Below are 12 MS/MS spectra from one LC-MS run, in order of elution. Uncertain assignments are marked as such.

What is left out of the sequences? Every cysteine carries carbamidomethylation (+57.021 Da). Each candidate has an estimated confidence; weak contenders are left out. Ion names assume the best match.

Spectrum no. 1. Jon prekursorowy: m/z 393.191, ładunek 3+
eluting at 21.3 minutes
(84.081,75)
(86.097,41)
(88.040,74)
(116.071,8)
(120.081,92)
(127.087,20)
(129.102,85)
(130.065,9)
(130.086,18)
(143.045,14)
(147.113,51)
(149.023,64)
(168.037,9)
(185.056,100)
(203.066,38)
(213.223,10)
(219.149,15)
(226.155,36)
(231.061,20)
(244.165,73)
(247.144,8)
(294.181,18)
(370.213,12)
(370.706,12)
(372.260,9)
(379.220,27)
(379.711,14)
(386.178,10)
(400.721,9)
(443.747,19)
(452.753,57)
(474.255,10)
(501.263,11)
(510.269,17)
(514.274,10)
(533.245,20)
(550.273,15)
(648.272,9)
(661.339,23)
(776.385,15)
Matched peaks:
immonium F: 120.08
y(1)-H2O: 129.10
immonium K-NH3: 84.08
immonium D: 88.04
y(2): 244.17
y(7)^2+: 452.75
y(1): 147.11
y(2)-H2O: 226.16
y(6)^2+: 379.22
int. DFNR: 533.25
y(7)-H2O^2+: 443.75
y(1)-NH3: 130.09
y(8)^2+: 510.27
y(6)-H2O^2+: 370.21
y(6)-NH3^2+: 370.71
y(8)-H2O^2+: 501.26
int. NRD: 386.18
int. NRDK: 514.27
y(3): 372.26
Hits:
1) [Carbamyl]-DDFNRDKPK | 75%
2) DDFNRDK[Carbamyl]PK | 10%
The site of the modification is ambiguous.
Protein's organism: Dreissena polymorpha
Neutral mass: 1176.551 Da

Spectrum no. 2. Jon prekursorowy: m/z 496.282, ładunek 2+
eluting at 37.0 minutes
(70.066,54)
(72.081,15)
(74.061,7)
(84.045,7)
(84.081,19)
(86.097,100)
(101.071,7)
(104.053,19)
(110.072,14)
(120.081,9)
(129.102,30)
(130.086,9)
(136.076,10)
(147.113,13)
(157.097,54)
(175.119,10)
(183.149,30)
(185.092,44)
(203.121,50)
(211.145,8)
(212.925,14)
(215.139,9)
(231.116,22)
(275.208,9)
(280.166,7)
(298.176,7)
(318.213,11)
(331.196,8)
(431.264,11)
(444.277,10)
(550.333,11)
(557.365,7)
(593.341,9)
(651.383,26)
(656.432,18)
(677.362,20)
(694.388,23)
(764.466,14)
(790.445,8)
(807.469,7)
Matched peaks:
immonium L/I: 86.10
a(2): 157.10
immonium P: 70.07
b(2): 185.09
y(1)-H2O: 129.10
int. PI-CO: 183.15
y(5): 694.39
y(5)-NH3: 677.36
immonium K-NH3: 84.08
y(1): 147.11
y(2): 318.21
immonium F: 120.08
int. IT: 215.14
y(1)-NH3: 130.09
y(4): 593.34
int. PI: 211.15
y(6)-NH3: 790.45
b(3)-H2O: 280.17
immonium Q-NH3: 84.05
b(3): 298.18
y(6): 807.47
immonium T: 74.06
immonium Q: 101.07
Hits:
1) SPITFQK[Carbamyl]K | 85%
Theoretical neutral mass: 990.5498 Da
Bond coverage: 5 of 7
Protein's organism: Dreissena polymorpha
Neutral mass: 990.549 Da

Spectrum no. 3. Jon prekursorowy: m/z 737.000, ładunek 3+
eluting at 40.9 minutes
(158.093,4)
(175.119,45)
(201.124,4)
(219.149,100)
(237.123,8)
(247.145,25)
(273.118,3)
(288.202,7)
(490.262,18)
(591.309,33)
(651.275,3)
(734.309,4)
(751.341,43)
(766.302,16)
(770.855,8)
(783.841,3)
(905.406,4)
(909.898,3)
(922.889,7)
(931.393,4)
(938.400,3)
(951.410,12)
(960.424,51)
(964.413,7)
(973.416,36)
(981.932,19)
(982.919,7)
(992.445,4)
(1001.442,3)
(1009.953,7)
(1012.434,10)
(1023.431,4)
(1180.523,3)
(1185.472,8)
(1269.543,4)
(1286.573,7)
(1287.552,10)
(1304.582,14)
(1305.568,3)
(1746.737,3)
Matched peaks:
a(2): 219.15
b(16)^2+: 960.42
y(1): 175.12
y(6): 751.34
y(16)-NH3^2+: 973.42
y(5): 591.31
b(2): 247.15
y(16)^2+: 981.93
y(4): 490.26
b(16)-H2O^2+: 951.41
b(8): 1012.43
b(11): 1287.55
y(4)-NH3^2+: 237.12
y(15)-NH3^2+: 922.89
b(11)-H2O: 1269.54
y(15)^2+: 931.39
y(8)-NH3: 992.45
y(7)-NH3: 905.41
int. VT: 201.12
y(6)-NH3: 734.31
y(1)-NH3: 158.09
y(13)-NH3^2+: 783.84
y(10)-NH3: 1180.52
y(2)-NH3: 273.12
Hits:
1) FVTYDRDDTSSK[Carbamyl]CTSLDR | 90%
Theoretical neutral mass: 2207.9753 Da
Bond coverage: 9 of 17
Protein's organism: Dreissena polymorpha
Neutral mass: 2207.978 Da

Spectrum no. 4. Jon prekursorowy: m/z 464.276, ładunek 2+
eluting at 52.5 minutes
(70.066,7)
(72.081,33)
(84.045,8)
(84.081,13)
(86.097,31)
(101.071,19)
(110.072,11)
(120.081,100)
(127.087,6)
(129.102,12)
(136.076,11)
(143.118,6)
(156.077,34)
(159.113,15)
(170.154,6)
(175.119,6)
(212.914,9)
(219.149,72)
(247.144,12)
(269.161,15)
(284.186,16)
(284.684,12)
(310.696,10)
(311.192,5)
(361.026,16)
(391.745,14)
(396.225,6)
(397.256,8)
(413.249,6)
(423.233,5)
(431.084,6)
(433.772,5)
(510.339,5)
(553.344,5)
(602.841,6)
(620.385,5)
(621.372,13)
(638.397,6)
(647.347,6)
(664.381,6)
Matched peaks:
immonium F: 120.08
y(1): 156.08
immonium V: 72.08
immonium L/I: 86.10
immonium Q: 101.07
y(2): 269.16
y(5)-NH3: 621.37
immonium K-NH3: 84.08
immonium H: 110.07
y(3): 397.26
immonium Q-NH3: 84.05
y(5): 638.40
y(4): 510.34
y(5)-NH3^2+: 311.19
Hits:
1) [Carbamyl]-FVQIKIH | 80%
Neutral mass: 926.537 Da

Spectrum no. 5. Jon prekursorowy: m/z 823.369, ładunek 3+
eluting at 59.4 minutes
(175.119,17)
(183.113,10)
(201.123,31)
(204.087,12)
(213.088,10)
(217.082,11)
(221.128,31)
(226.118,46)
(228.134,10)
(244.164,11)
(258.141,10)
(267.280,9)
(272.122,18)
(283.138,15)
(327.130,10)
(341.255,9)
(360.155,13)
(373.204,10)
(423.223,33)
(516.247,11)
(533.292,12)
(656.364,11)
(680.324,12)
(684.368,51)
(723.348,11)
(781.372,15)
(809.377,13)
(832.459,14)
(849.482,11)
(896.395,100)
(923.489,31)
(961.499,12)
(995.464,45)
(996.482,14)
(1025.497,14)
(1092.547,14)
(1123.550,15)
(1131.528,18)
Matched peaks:
y(7): 896.40
y(8): 995.46
y(3): 423.22
b(3): 272.12
int. GPQ: 283.14
int. DPF: 360.16
y(6): 809.38
y(5): 680.32
b(5): 516.25
y(2)-H2O: 258.14
Hits:
1) VGDPFDNNNESGPQVSEEQFEK via the M+2 peak | 85%
Theoretical neutral mass: 2465.0619 Da
Bond coverage: 7 of 21
Protein's organism: Dreissena polymorpha
Neutral mass: 2467.085 Da (M+2 peak)

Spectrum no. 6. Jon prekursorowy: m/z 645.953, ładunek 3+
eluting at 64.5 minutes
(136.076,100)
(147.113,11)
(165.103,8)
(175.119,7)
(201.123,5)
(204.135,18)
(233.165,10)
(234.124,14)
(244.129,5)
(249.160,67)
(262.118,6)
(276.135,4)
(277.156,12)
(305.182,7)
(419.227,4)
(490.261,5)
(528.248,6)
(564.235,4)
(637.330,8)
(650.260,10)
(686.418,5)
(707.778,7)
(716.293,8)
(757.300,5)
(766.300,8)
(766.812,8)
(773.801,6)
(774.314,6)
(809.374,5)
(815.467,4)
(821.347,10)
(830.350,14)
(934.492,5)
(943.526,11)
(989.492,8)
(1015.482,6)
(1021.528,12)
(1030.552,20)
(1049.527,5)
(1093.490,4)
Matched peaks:
immonium Y: 136.08
a(2): 249.16
y(2): 204.14
y(15)^2+: 830.35
b(2): 277.16
y(1): 147.11
y(15)-H2O^2+: 821.35
y(6): 637.33
y(13)^2+: 716.29
y(3): 305.18
y(13)-NH3^2+: 707.78
y(14)^2+: 773.80
y(8): 809.37
y(5): 490.26
y(4): 419.23
Hits:
1) YILDNQNLDGDFANTGK plus a calcium ion in place of two protons (+37.947 Da), site not determined | 90%
Protein's organism: Dreissena polymorpha
Neutral mass: 1934.837 Da

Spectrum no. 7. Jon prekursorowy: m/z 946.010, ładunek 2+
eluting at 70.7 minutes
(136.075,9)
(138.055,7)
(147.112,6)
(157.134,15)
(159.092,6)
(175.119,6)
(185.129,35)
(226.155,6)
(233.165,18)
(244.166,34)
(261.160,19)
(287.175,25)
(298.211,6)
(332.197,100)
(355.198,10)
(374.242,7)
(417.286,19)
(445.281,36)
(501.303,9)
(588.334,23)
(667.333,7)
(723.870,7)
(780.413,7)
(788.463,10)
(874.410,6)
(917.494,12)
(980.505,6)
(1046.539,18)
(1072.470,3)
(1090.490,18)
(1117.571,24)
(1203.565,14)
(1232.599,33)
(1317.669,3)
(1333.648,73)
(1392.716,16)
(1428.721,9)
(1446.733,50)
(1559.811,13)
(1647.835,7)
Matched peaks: -
Hits: no confident match
Neutral mass: 1890.005 Da

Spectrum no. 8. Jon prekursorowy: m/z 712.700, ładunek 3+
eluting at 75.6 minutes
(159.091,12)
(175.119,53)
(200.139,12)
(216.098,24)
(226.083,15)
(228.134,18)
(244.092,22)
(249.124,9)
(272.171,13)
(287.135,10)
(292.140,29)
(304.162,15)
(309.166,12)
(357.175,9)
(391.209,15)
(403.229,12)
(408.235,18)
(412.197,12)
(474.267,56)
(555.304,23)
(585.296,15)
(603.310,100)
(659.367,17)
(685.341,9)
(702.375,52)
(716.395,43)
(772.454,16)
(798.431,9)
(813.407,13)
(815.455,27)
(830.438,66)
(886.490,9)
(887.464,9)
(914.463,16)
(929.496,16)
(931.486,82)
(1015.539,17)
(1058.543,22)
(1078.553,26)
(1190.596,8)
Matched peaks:
y(5): 603.31
y(8): 931.49
y(7): 830.44
y(4): 474.27
y(1): 175.12
b(5): 702.38
y(6): 716.40
b(2)-NH3: 292.14
b(6): 815.46
y(9): 1078.55
int. TN: 216.10
b(4): 555.30
b(8): 1058.54
int. NE: 244.09
b(3): 408.24
int. IN: 228.13
b(7): 929.50
y(15)^2+: 914.46
int. NE-H2O: 226.08
y(2): 304.16
y(5)-H2O: 585.30
b(3)-NH3: 391.21
y(7)-NH3: 813.41
b(2): 309.17
y(3): 403.23
int. IN-CO: 200.14
y(2)-NH3: 287.14
int. FT: 249.12
b(6)-NH3: 798.43
int. INE: 357.18
b(5)-NH3: 685.34
Hits:
1) K[Carbamyl]HVFFINEFTNIEAVER | 75%
2) [Carbamyl]-KHVFFINEFTNIEAVER | 15%
The site of the modification is ambiguous.
Protein's organism: Dreissena polymorpha
Neutral mass: 2135.078 Da

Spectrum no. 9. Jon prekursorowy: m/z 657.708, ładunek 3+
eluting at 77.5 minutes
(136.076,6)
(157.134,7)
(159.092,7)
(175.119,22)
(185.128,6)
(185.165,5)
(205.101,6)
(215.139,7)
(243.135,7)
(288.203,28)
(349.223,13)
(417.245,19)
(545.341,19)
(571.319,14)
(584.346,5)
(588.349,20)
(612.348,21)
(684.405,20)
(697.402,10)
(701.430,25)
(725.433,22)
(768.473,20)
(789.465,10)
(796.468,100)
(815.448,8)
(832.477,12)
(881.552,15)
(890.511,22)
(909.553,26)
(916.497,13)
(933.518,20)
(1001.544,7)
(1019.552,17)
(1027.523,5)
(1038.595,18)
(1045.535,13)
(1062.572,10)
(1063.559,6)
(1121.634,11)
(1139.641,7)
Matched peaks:
b(7): 796.47
y(2): 288.20
b(8): 909.55
y(5): 701.43
b(6): 725.43
y(1): 175.12
b(5): 612.35
y(7): 933.52
a(7): 768.47
y(4): 588.35
y(5)-NH3: 684.41
y(3): 417.25
b(9): 1038.60
a(8): 881.55
y(4)-NH3: 571.32
y(8)-NH3: 1045.54
y(7)-NH3: 916.50
y(6): 832.48
b(10)-H2O: 1121.63
y(8): 1062.57
y(6)-NH3: 815.45
int. LA-CO: 157.13
b(10): 1139.64
int. EL-CO: 215.14
int. EL: 243.14
int. LA: 185.13
a(2): 185.17
Hits:
1) VLRNELAIETMLK[Carbamyl]EIR | 90%
Theoretical neutral mass: 1970.0983 Da
Bond coverage: 11 of 15
Neutral mass: 1970.102 Da

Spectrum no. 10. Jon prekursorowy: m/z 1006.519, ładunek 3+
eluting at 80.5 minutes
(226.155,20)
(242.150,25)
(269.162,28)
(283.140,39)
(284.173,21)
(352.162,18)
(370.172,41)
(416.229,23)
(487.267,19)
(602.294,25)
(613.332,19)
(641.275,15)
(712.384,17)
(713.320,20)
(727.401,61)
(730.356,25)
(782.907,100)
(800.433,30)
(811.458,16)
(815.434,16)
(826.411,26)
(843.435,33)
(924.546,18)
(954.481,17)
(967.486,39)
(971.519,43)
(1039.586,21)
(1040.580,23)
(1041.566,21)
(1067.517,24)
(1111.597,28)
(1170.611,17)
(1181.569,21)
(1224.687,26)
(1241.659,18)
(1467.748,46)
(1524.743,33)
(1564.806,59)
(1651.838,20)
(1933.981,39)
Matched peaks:
y(14)^2+: 782.91
y(14): 1564.81
y(13): 1467.75
int. PGQS: 370.17
y(18): 1933.98
int. PGQ: 283.14
y(18)^2+: 967.49
b(7): 843.44
int. PK[Carbamyl]: 269.16
y(15)^2+: 826.41
int. PK[Carbamyl]FAD: 602.29
b(2): 242.15
int. PK[Carbamyl]F: 416.23
y(2): 284.17
y(9): 1039.59
y(15): 1651.84
y(5): 613.33
int. PK[Carbamyl]FA: 487.27
y(11): 1241.66
y(8): 924.55
b(9)-NH3: 954.48
y(10): 1170.61
y(7): 811.46
b(16)-H2O^2+: 815.43
Hits:
1) IQPK[Carbamyl]FADGAIPGQSPPEAMDIVVDLTHK | 40%
Neutral mass: 3016.535 Da

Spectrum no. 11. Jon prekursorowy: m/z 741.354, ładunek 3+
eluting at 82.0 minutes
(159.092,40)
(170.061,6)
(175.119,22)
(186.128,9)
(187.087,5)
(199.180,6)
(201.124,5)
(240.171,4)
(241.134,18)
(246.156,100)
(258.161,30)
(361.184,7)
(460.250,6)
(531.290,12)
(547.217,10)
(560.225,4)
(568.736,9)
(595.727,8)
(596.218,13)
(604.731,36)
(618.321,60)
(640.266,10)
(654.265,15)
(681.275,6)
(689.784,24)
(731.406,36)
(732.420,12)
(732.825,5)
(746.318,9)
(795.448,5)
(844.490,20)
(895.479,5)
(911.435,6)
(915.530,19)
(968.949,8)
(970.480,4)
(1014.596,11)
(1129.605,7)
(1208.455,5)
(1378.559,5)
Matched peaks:
y(2): 246.16
y(6): 618.32
immonium W: 159.09
y(7): 731.41
a(2): 258.16
y(1): 175.12
y(8): 844.49
y(9): 915.53
y(5): 531.29
y(10): 1014.60
y(19)^2+: 968.95
y(3): 361.18
y(4): 460.25
y(18)^2+: 911.44
b(11): 1208.46
b(13): 1378.56
int. IS: 201.12
Hits:
1) WVDGNPISADDVALLSAVDAR, carrying a potassium ion in place of a proton (+37.956 Da) at an undetermined site | 90%
Protein's organism: Dreissena polymorpha
Neutral mass: 2221.040 Da

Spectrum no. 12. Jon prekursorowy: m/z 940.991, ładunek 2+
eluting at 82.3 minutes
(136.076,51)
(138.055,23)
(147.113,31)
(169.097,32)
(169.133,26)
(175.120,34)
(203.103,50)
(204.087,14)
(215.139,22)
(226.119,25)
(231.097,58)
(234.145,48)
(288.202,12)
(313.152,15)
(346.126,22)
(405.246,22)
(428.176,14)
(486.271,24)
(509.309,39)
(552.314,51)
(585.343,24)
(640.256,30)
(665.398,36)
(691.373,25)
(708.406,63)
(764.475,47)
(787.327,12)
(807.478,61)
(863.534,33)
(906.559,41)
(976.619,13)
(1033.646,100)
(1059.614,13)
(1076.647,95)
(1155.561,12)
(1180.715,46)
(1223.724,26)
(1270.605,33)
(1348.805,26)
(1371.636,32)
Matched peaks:
y(10): 1076.65
y(6): 708.41
y(7): 807.48
b(2): 231.10
y(4): 552.31
a(2): 203.10
y(2): 234.15
y(8): 906.56
int. PA: 169.10
y(1): 147.11
b(7)-H2O: 640.26
y(11): 1223.72
y(6)-NH3: 691.37
int. GPA: 226.12
int. PAFGL: 486.27
int. PAFGLV: 585.34
b(3): 346.13
y(3): 405.25
int. SGPA: 313.15
y(10)-NH3: 1059.61
b(12)-H2O: 1155.56
b(8)-H2O: 787.33
Hits:
1) TEDSGPAFGLVVGVFK[Carbamyl]SK | 90%
Theoretical neutral mass: 1879.9680 Da
Bond coverage: 11 of 17
Neutral mass: 1879.967 Da

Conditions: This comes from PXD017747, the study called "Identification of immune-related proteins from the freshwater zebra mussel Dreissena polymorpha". The sample originates from Dreissena polymorpha. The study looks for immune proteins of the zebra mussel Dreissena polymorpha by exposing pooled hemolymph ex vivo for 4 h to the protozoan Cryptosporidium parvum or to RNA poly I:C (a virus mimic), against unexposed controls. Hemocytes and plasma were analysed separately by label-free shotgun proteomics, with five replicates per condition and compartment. Proteolysis was carried out with trypsin. Data acquired on Q Exactive HF.